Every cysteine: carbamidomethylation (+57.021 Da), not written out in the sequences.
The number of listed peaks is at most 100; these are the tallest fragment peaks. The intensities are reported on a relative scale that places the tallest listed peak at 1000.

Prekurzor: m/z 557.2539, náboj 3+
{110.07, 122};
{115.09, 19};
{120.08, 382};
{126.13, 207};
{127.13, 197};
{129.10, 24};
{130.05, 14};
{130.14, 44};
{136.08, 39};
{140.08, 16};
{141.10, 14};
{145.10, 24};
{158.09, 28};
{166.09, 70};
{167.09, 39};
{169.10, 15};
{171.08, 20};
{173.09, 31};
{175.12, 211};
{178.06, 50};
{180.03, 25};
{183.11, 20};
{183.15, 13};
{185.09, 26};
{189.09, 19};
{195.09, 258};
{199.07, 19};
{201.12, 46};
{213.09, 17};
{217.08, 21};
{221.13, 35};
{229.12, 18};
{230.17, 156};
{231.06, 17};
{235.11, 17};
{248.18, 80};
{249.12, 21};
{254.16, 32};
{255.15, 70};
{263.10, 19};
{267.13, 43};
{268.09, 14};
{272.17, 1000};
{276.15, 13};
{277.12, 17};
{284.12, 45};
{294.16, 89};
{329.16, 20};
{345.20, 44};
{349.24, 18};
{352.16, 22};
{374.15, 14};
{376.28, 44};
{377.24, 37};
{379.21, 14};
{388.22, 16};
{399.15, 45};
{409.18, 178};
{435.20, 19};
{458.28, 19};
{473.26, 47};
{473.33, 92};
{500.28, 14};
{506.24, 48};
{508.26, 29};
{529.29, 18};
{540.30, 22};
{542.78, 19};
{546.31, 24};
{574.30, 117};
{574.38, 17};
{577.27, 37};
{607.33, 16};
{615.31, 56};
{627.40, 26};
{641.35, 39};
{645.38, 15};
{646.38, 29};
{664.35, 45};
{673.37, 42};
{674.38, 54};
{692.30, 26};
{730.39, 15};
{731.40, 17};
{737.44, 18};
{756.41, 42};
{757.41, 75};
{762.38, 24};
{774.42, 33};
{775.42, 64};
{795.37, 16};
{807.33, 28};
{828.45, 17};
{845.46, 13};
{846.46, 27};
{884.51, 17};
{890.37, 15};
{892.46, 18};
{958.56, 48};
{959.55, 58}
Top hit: GHVDPAN[Deamidated]DTFDIDPR (confidence 99%)
Calculated monoisotopic mass: 1668.7380 Da; Share of listed intensity explained: 55%; Backbone bonds with an ion: 12 of 14; Measured neutral mass: 1668.740 Da
Explained peaks: imm(H) at 110.07; imm(F) at 120.08; int. PA-CO at 141.10; y1-NH3 at 158.09; a2 at 167.09; int. PA at 169.10; y1 at 175.12; int. DP-CO at 185.09; int. DT-CO at 189.09; b2 at 195.09; int. DT-H2O at 199.07; int. DI-CO at 201.12; int. DP at 213.09; int. DT at 217.08; int. TF-CO at 221.13; int. DI at 229.12; int. N[Deamidated]D at 231.06; int. FD-CO at 235.11; int. TF at 249.12; y2-H2O at 254.16; y2-NH3 at 255.15; int. FD at 263.10; y2 at 272.17; b3-H2O at 276.15; int. DPA at 284.12; b3 at 294.16; int. HVD at 352.16; int. DPAN[Deamidated] at 399.15; b4 at 409.18; y4 at 500.28; b5 at 506.24; b6 at 577.27; y5 at 615.31; b7 at 692.30; y6 at 762.38; b8 at 807.33; b9-H2O at 890.37

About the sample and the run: The sample derives from Mus musculus. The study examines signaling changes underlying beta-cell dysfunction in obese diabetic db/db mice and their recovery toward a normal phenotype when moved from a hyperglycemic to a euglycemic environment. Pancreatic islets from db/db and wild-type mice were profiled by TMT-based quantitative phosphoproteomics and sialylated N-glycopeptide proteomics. The sample: strain: C57BL/6J; material: pancreatic islets.